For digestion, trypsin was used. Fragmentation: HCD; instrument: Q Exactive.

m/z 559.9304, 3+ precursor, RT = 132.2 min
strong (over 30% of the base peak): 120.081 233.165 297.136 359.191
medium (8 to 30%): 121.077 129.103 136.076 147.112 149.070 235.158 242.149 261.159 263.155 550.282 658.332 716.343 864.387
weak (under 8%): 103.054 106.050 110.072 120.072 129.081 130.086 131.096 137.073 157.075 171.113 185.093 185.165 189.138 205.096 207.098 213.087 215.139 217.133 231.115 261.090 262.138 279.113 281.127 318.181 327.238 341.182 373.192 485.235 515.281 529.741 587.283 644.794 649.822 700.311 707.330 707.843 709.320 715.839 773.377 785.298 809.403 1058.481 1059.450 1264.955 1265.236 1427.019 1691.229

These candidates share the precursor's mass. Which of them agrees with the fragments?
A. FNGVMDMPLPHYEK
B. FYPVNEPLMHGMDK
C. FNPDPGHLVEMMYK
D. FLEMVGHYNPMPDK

Candidate D.

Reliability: firm
Peak annotations:
120.08	Imm-F
233.17	a2
359.19	y3
147.11	y1
261.16	b2
136.08	Imm-Y
129.10	y1-H2O
864.39	y7
110.07	Imm-H
700.31	b12-NH3++
261.09	internal EM
213.09	internal PD
587.28	y5
709.32	y12++
130.09	y1-NH3
341.18	y3-H2O
529.74	y9++
185.09	internal PD-CO
1058.48	y9
231.12	internal MV
262.14	y2
644.79	y11++